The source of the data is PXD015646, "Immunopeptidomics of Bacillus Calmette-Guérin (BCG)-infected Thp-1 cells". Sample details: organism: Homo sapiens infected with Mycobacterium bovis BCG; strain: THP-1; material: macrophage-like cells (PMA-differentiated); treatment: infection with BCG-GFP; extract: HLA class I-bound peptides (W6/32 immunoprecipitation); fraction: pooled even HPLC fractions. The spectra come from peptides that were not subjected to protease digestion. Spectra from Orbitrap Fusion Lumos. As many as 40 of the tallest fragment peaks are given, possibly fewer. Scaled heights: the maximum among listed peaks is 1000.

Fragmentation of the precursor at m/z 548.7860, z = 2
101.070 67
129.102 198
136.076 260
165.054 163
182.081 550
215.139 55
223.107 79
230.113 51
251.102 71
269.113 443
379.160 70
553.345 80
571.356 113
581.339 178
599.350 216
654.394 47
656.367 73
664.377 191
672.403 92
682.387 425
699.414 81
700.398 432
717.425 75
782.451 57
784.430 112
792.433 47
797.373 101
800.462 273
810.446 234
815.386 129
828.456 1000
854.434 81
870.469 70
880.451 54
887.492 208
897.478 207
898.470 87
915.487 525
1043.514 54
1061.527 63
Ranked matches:
#1 ELRSLTQSY (99%)
PTMs: none
Precursor error: +1.3 ppm
Explained intensity: 77%
Cleavages seen: 5 of 8
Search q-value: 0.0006
From protein: Nuclear pore complex protein Nup98-Nup96 (NUP98, P52948)
Protein positions: 1800-1808
Precursor neutral mass: 1095.557 Da
Labelled peaks:
  101.070 Q immonium
  136.076 Y immonium
  182.081 y1
  215.139 a2
  230.113 int TQ
  251.102 y2-H2O
  269.113 y2
  379.160 y3-H2O
  571.356 a5
  581.339 b5-H2O
  599.350 b5
  672.403 a6
  682.387 b6-H2O
  700.398 b6
  800.462 a7
  810.446 b7-H2O
  828.456 b7
  854.434 y7
  887.492 a8
  897.478 b8-H2O
  898.470 b8-NH3
  915.487 b8